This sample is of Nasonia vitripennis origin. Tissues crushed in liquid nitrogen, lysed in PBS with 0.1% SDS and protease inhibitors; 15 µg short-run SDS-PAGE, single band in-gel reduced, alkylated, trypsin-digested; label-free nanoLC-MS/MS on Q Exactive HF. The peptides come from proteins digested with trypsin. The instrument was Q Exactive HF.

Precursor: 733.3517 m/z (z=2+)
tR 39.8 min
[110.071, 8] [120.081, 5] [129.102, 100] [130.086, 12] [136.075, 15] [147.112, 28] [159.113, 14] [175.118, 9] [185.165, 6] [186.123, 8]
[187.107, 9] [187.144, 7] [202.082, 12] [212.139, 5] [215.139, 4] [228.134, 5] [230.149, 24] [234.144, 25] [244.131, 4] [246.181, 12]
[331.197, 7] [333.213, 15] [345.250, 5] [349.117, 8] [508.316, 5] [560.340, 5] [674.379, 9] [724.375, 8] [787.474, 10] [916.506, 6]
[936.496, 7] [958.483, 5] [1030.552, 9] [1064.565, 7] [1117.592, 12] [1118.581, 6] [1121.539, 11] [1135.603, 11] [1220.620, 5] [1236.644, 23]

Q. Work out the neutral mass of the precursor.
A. Take the m/z, subtract 1.00728, multiply what remains by 2, and you get 1464.689 Da.

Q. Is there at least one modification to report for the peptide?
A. Affirmative: oxidation on M4.

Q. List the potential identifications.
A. SGGM(+15.99)SNELNNIVSK [near certain, 99%]

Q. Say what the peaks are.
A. 129.102 is y1-H2O, 147.112 is y1, 234.144 is y2, 333.213 is y3, 130.086 is y1-NH3, 202.082 is b3, 1117.592 is y10, 787.474 is y7, 674.379 is y6, 1030.552 is y9, 349.117 is b4, 916.506 is y8, 560.340 is y5
Probable co-eluting peptide: TKTAQEDLAYVVK (2+), giving 230.149 is b2, 246.181 is y2, 331.197 is b3, 345.250 is y3, 508.316 is y4, 936.496 is y8, 958.483 is b9, 1064.565 is y9, 1121.539 is b10, 1135.603 is y10, 1220.620 is b11, 1236.644 is y11